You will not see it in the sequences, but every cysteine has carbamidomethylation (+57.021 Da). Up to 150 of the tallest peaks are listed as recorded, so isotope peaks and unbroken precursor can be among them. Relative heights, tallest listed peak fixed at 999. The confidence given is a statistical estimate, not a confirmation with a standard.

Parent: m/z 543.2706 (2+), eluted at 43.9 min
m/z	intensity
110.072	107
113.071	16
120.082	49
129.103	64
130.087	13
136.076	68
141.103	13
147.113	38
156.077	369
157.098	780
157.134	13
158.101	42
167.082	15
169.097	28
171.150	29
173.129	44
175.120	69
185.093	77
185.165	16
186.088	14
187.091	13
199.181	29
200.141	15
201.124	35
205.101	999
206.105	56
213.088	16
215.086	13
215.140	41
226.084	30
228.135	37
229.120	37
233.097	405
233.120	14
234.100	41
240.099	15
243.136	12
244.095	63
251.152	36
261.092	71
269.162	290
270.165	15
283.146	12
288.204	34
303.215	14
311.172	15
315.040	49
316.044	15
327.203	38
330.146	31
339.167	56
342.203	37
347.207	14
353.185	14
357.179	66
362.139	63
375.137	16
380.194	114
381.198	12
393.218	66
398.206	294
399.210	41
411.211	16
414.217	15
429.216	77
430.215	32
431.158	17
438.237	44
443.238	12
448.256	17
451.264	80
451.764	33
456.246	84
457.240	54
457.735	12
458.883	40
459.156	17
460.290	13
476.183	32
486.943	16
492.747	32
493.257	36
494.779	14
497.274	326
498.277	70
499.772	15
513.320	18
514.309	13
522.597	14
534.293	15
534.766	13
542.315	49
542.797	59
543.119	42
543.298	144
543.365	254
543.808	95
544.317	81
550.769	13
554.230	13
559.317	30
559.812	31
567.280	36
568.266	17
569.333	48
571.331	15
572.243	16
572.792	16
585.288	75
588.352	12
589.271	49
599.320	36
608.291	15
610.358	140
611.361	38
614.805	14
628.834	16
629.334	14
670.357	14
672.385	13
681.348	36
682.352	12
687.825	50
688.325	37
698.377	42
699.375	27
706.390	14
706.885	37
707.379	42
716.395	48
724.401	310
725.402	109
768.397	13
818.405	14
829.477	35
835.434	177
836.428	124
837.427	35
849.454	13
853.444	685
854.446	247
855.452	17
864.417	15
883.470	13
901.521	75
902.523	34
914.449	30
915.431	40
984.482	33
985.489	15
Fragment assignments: 110.072 immonium H, 156.077 y1, 200.141 internal-NL-CO, 201.124 internal-VE-CO, 205.101 a2, 206.105 a2+i, 215.086 b2-H2O, 215.140 internal-EL-CO, 226.084 internal-EN-H2O, 228.135 internal-NL, 229.120 internal-VE, 233.097 b2, 234.100 b2+i, 243.136 internal-EL, 244.095 internal-EN, 251.152 y2-H2O, 261.092 internal-ME, 269.162 y2, 270.165 y2+i, 327.203 internal-NLV, 339.167 internal-ENL-H2O, 342.203 internal-LVE, 357.179 internal-ENL, 362.139 b3, 375.137 internal-MEN, 380.194 y3-H2O, 381.198 y3-H2O+i, 398.206 y3, 399.210 y3+i, 456.246 internal-ENLV, 459.156 b4-NH3, 476.183 b4, 492.747 y8^2, 497.274 y4, 498.277 y4+i, 572.243 b5-NH3, 589.271 b5, 610.358 y5, 611.361 y5+i, 706.390 y6-H2O, 707.379 y6-NH3, 724.401 y6, 725.402 y6+i, 835.434 y7-H2O, 853.444 y7, 854.446 y7+i, 855.452 y7+2i, 984.482 y8, 985.489 y8+i
Matches:
- TMENLVELH	99%
PTMs: none
Monoisotopic mass: 1084.5223 Da
Explained intensity: 58%
Backbone bonds with an ion: 8 of 8
From protein: Tubby-related protein 3 (TULP3, O75386)

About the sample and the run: Material from Homo sapiens was analysed. The spectra were recorded with HCD fragmentation.